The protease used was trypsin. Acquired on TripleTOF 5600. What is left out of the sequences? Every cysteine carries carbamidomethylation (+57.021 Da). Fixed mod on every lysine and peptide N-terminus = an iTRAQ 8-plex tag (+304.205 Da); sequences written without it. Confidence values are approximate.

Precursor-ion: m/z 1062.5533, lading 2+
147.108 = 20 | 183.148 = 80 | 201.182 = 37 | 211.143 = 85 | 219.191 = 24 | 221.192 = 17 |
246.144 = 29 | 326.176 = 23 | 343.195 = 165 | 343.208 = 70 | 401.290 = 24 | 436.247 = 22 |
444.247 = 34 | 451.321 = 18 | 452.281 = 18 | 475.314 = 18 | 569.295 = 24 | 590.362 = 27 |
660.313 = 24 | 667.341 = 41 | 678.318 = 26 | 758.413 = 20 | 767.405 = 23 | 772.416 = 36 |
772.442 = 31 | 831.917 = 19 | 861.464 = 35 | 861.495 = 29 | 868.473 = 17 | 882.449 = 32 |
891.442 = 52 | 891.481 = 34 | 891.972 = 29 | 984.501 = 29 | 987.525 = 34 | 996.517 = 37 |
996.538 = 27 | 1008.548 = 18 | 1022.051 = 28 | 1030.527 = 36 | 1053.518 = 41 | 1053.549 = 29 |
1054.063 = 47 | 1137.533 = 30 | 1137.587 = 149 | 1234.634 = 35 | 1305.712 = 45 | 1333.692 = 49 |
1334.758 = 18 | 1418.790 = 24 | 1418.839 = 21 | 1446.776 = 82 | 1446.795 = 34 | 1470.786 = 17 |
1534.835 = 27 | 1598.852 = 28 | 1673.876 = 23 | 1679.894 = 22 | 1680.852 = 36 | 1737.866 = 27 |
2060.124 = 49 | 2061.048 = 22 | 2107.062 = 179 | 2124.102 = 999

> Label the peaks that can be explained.
| m/z | ion |
|---|---|
| 246.144 | y2 +LN |
| 343.195 | y3 +P |
| 444.247 | y4 +T |
| 678.318 | y6 +SM(ox) |
| 987.525 | y9 +PVL |
| 475.314 | b2 +GI |
| 861.464 | b5 +DRD |
| 1008.548 | b6 +F |
| 1137.587 | b7 +E |
| 1234.634 | b8 +P |
| 1333.692 | b9 +V |
| 1446.795 | b10 +L |
| 767.405 | b11++ +S |
| 1680.852 | b12 +M(ox) |
| 891.442 | b13++ +T |
| 996.517 | b15++ +PL |
| 326.176 | y3-NH3 |
| 660.313 | y6-H2O |
| 758.413 | b11-H2O++ |
| 831.917 | b12-H2O++ |
| 882.449 | b13-H2O++ |
| 1305.712 | a9 |
| 1418.790 | a10 |
| 1053.549 | prec-H2O++ |

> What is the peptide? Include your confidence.
GIDRDFEPVLSM(ox)TPLN, 99%